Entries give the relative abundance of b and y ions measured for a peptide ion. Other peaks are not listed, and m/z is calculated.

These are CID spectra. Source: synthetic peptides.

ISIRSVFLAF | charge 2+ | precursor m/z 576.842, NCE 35
* (166.086 4) y1
* (237.123 20) y2
* (350.207 5) y3
* (402.242 3) b7++
* (458.784 11) b8++
* (470.309 4) b4
* (494.303 100) b9++
* (497.276 12) y4
* (557.341 1) b5
* (656.409 18) b6
* (683.376 1) y6
* (803.477 24) b7
* (839.477 2) y7
* (916.561 57) b8
* (952.561 3) y8
* (987.599 38) b9

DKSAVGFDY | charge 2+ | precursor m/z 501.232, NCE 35
* (182.081 32) y1
* (201.603 1) b4++
* (244.129 18) b2
* (279.648 12) b6++
* (297.108 100) y2
* (331.161 8) b3
* (353.182 2) b7++
* (402.198 22) b4
* (410.695 10) b8++
* (443.719 1) y8++
* (444.177 10) y3
* (558.288 10) b6
* (600.266 24) y5
* (671.304 3) y6
* (705.357 78) b7
* (758.336 41) y7
* (820.384 61) b8

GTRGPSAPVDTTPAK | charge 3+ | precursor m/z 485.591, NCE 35
* (314.164 6) b7++
* (315.178 4) b3
* (362.690 21) b8++
* (412.225 19) b9++
* (414.727 100) y8++
* (450.245 4) y9++
* (469.738 11) b10++
* (517.298 6) y5
* (520.262 4) b11++
* (556.284 3) b6
* (570.798 3) y12++
* (627.321 71) b7
* (632.325 29) y6
* (654.831 1) b14++
* (731.393 9) y7
* (828.446 11) y8

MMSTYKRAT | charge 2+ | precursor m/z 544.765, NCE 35
* (191.103 1) y2
* (263.088 23) b2
* (319.685 5) y5++
* (347.204 18) y3
* (350.120 10) b3
* (370.208 8) y6++
* (413.725 100) y7++
* (449.717 10) b7++
* (475.299 33) y4
* (479.245 50) y8++
* (485.236 28) b8++
* (614.231 2) b5
* (638.362 35) y5
* (739.410 32) y6
* (826.442 97) y7
* (957.482 12) y8

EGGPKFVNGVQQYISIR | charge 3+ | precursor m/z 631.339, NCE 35
* (235.124 1) b5++
* (244.093 3) b3
* (244.663 5) y4++
* (288.203 15) y2
* (326.195 3) y5++
* (341.146 4) b4
* (358.192 3) b7++
* (375.235 69) y3
* (390.224 10) y6++
* (415.214 2) b8++
* (443.725 13) b9++
* (454.253 57) y7++
* (469.241 5) b5
* (488.319 73) y4
* (493.259 41) b10++
* (503.788 10) y8++
* (532.298 14) y9++
* (557.288 28) b11++
* (589.320 18) y10++
* (616.309 34) b6
* (621.317 37) b12++
* (638.854 2) y11++
* (651.382 58) y5
* (702.849 100) b13++
* (712.388 6) y12++
* (715.377 16) b7
* (759.391 82) b14++
* (776.436 30) y13++
* (779.441 65) y6
* (802.907 24) b15++
* (824.962 81) y14++
* (829.420 12) b8
* (853.473 6) y15++
* (859.449 20) b16++
* (881.984 6) y16++
* (886.442 37) b9
* (907.500 88) y7
* (985.510 38) b10
* (1006.568 2) y8
* (1063.589 2) y9
* (1113.569 6) b11

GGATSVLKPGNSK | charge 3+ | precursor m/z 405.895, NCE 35
* (186.087 4) b3
* (251.635 7) y5++
* (287.135 4) b4
* (315.682 3) y6++
* (348.188 3) y3
* (357.711 9) b8++
* (372.224 6) y7++
* (374.167 1) b5
* (421.758 6) y8++
* (465.274 28) y9++
* (473.235 1) b6
* (502.262 20) y5
* (515.798 65) y10++
* (551.317 100) y11++
* (579.828 2) y12++
* (586.320 4) b7

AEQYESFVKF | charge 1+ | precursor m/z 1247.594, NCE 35
* (393.250 6) y3
* (492.209 14) b4
* (540.318 15) y4
* (621.251 24) b5
* (627.350 56) y5
* (708.284 74) b6
* (756.393 17) y6
* (855.352 66) b7
* (919.456 38) y7
* (954.420 100) b8
* (1047.515 38) y8
* (1082.515 10) b9
* (1176.557 2) y9

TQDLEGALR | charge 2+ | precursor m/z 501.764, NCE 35
* (175.119 2) y1
* (230.114 27) b2
* (288.203 6) y2
* (345.140 13) b3
* (359.240 5) y3
* (416.262 23) y4
* (451.241 4) y8++
* (458.225 10) b4
* (545.304 25) y5
* (587.267 9) b5
* (658.388 17) y6
* (715.326 3) b7
* (773.415 100) y7
* (828.410 2) b8

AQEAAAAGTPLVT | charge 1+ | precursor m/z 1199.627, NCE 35
* (429.271 4) y4
* (471.220 3) b5
* (530.318 3) y5
* (542.257 4) b6
* (587.340 1) y6
* (613.294 13) b7
* (658.377 7) y7
* (670.315 6) b8
* (729.414 9) y8
* (771.363 87) b9
* (800.451 4) y9
* (871.488 3) y10
* (981.500 14) b11
* (1000.531 1) y11
* (1080.568 100) b12

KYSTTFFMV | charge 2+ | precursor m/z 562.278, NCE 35
* (249.127 35) y2
* (292.166 4) b2
* (379.198 4) b3
* (396.195 20) y3
* (438.219 17) b7++
* (480.245 9) b4
* (503.739 69) b8++
* (543.264 14) y4
* (581.293 14) b5
* (644.311 6) y5
* (728.361 41) b6
* (745.359 4) y6
* (832.391 5) y7
* (875.430 100) b7
* (995.454 1) y8
* (1006.470 95) b8

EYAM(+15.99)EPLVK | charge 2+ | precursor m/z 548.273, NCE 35
* (246.181 13) y2
* (293.113 7) b2
* (359.265 2) y3
* (364.150 2) b3
* (366.702 11) y6++
* (402.220 85) y7++
* (456.318 74) y4
* (483.752 6) y8++
* (511.186 5) b4
* (585.361 100) y5
* (640.228 3) b5
* (732.396 27) y6
* (803.433 37) y7
* (850.365 1) b7
* (949.434 15) b8

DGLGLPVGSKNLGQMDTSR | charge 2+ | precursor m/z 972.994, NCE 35
* (343.161 4) b4
* (363.199 10) y3
* (456.245 4) b5
* (478.226 4) y4
* (511.240 13) y9++
* (519.783 2) b11++
* (553.298 1) b6
* (575.288 1) y10++
* (576.325 1) b12++
* (609.266 5) y5
* (647.314 5) y12++
* (652.366 2) b7
* (668.865 1) b14++
* (696.849 5) y13++
* (709.388 2) b8
* (737.325 6) y6
* (745.375 99) y14++
* (791.898 3) b16++
* (794.346 18) y7
* (796.420 4) b9
* (801.917 11) y15++
* (830.428 15) y16++
* (842.422 2) b17++
* (885.938 2) b18++
* (886.970 9) y17++
* (907.430 20) y8
* (915.481 100) y18++
* (924.515 5) b10
* (1021.473 20) y9
* (1038.558 3) b11
* (1149.568 7) y10
* (1151.642 6) b12
* (1208.663 1) b13
* (1236.600 7) y11
* (1293.622 26) y12
* (1336.722 1) b14
* (1392.690 3) y13
* (1467.762 3) b15
* (1489.743 51) y14
* (1582.789 9) b16

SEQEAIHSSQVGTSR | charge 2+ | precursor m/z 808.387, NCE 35
* (345.140 3) b3
* (363.199 2) y3
* (398.185 1) b7++
* (420.220 13) y4
* (474.183 4) b4
* (479.739 3) y9++
* (519.289 9) y5
* (536.281 1) y10++
* (545.220 13) b5
* (571.799 3) y11++
* (627.291 3) b12++
* (636.321 3) y12++
* (647.347 7) y6
* (658.304 11) b6
* (700.350 12) y13++
* (734.379 25) y7
* (764.871 2) y14++
* (795.363 20) b7
* (821.411 50) y8
* (882.395 11) b8
* (958.470 100) y9
* (969.427 3) b9
* (1071.554 27) y10
* (1097.486 6) b10
* (1142.591 14) y11
* (1196.554 10) b11
* (1253.576 2) b12
* (1271.634 6) y12

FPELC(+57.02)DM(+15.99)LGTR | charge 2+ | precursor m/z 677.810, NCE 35
* (245.128 7) b2
* (276.167 3) y2
* (333.188 13) y3
* (374.171 13) b3
* (434.686 4) y7++
* (446.272 9) y4
* (487.255 7) b4
* (491.228 3) y8++
* (593.308 21) y5
* (604.276 100) y10++
* (647.286 12) b5
* (708.334 16) y6
* (762.313 16) b6
* (868.365 49) y7
* (909.348 3) b7
* (981.449 34) y8
* (1022.432 4) b8
* (1079.454 1) b9
* (1110.492 27) y9
* (1180.501 1) b10
* (1207.545 3) y10